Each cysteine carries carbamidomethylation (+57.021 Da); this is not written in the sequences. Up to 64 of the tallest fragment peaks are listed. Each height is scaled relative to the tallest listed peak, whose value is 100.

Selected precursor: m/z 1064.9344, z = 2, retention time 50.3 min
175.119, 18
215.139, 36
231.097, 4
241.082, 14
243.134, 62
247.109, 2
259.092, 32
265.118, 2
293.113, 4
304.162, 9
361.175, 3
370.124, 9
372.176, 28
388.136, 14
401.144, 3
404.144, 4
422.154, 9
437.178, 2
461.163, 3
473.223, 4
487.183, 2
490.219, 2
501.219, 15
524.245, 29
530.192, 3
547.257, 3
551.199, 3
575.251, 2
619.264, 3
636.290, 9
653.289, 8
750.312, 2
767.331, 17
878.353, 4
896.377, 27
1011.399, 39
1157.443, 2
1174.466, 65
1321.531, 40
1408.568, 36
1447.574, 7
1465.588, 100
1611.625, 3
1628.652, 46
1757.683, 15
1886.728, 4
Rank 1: LEEEYGSFYDENEGYER (0.99)
Mods: none; Theoretical neutral mass: 2127.8545 Da; Precursor error: -0.1 ppm; Matched intensity: 94%; Backbone bonds with an ion: 14 of 16; Species: Myxococcus xanthus; Observed mass: 2127.854 Da; Residues the ladder does not order: L1-E2, G14-Y15
Peaks accounted for:
1465.59 → y12
1174.47 → y9
243.13 → b2
1628.65 → y13
1321.53 → y10
1011.40 → y8
1408.57 → y11
215.14 → a2
259.09 → int(EE)
524.25 → y4
372.18 → b3
896.38 → y7
175.12 → y1
767.33 → y6
501.22 → b4
1757.68 → y14
241.08 → int(EE-H2O)
388.14 → int(EEE)
304.16 → y2
370.12 → int(EEE-H2O)
422.15 → int(EEY)
653.29 → y5
1447.57 → y12-H2O
231.10 → int(EE-CO)
293.11 → int(EY)
404.14 → int(EEY-H2O)
473.22 → a4
1886.73 → y15
1611.63 → y13-NH3
551.20 → int(EEEY)
1157.44 → y9-NH3
750.31 → y6-NH3
265.12 → int(EY-CO)

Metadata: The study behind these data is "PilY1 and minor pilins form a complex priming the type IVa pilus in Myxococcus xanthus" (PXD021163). The sample was prepared from Myxococcus xanthus DK 1622. Recorded for this sample: strain: DK1622 derivative. The protein sample was treated with trypsin for digestion. Spectra from Q Exactive.